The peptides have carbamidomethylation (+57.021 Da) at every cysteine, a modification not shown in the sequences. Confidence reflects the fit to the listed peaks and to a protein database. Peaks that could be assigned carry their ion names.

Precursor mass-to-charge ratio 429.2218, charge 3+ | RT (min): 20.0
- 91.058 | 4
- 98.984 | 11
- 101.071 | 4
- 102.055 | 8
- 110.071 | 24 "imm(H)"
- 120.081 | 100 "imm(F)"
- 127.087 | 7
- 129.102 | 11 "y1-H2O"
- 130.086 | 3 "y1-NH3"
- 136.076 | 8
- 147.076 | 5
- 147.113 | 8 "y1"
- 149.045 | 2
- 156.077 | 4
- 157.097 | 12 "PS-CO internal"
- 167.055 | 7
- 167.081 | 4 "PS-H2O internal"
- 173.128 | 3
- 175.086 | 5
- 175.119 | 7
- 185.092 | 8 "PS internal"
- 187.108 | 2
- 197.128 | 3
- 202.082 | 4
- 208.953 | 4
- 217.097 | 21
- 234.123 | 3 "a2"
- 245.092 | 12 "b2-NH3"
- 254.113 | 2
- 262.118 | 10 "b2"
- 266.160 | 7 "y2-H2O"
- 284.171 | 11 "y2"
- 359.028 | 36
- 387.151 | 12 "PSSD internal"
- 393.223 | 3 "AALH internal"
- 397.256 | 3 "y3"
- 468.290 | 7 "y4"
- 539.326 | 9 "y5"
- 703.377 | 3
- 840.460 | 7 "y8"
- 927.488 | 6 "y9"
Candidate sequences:
- FNPSSDVAALHK, 0.99
Modified residues: none | Explained intensity: 64% | Bonds covered: 8 of 11 | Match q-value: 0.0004 | Protein match: Annexin A1 (ANXA1, P04083) | Position in protein: 42-53 | Peptide ends: one end was not made by the enzyme

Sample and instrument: The analysed material came from Homo sapiens. Sample conditions: material: neutrophil extracellular trap proteins (nuclease-released); treatment: PMA (phorbol 12-myristate 13-acetate); dose: 50 nM; time: 4 h stimulation; medium: RPMI 1640 with 2% human AB serum. Digestion protease: trypsin. Instrument for these spectra: Q Exactive.